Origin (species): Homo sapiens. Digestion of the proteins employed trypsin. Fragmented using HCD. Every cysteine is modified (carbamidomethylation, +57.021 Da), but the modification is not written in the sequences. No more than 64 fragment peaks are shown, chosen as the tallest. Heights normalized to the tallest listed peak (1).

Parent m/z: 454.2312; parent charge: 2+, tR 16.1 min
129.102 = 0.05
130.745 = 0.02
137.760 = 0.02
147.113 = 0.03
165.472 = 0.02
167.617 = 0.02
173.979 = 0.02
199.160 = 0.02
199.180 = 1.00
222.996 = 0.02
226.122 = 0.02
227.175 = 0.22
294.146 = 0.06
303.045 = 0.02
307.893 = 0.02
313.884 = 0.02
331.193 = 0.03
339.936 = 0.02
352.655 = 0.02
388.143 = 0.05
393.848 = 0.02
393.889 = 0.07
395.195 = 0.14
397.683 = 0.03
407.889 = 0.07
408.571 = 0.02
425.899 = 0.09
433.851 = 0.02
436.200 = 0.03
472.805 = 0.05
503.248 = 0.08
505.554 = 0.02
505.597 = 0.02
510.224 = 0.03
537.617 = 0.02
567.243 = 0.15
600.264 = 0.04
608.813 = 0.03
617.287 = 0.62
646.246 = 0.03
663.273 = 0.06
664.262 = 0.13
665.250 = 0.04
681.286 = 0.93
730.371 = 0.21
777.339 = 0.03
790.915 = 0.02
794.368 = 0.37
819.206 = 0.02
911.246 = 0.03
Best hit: IINGDTM[Oxidation]K
Est. probability: 99%
Modifications: oxidation on M7
Theoretical neutral mass: 906.4481 Da
Precursor mass error: -0.2 ppm
Explained intensity: 81%
Cleavages seen: 7 of 7
From protein: Leptin receptor (LEPR, P48357)
Protein positions: 648-655
Protein's organism: Homo sapiens
Residues the ladder does not order: none
What each peak is:
| m/z | ion |
|---|---|
| 147.113 | y1 |
| 294.146 | y2 |
| 395.195 | y3 |
| 510.224 | y4 |
| 567.243 | y5 |
| 681.286 | y6 |
| 794.368 | y7 |
| 227.175 | b2 |
| 129.102 | y1-H2O |
| 503.248 | y5-CH4SO |
| 617.287 | y6-CH4SO |
| 663.273 | y6-H2O |
| 664.262 | y6-NH3 |
| 730.371 | y7-CH4SO |
| 777.339 | y7-NH3 |
| 199.180 | a2 |
| 388.143 | internal NGDT |